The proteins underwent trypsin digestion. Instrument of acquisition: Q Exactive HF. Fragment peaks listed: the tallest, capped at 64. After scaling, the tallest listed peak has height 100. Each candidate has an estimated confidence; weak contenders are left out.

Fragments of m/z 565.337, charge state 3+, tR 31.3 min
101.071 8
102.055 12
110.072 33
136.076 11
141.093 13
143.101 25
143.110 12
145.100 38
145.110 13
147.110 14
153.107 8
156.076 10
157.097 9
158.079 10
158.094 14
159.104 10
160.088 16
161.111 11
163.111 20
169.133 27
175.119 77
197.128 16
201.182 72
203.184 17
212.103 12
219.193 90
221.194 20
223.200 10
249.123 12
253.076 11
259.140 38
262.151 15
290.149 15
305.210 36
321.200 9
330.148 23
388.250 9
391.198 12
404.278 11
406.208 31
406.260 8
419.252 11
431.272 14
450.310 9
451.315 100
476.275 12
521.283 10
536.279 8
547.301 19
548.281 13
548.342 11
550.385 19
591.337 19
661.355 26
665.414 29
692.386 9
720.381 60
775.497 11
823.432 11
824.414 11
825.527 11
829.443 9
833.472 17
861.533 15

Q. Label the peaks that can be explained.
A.
ion	m/z
y1	451.315
y2	550.385
y3	665.414
y5	861.533
y5(2+)	431.272
b1	406.260
b3	591.337
b4	720.381
b5	833.472
a4	692.386
imm(Q)	101.071
imm(E)	102.055
cleaved tag	305.210

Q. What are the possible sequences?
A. [iTRAQ8plex]-TGQEIPVN[Deamidated]VK[iTRAQ8plex] [very high]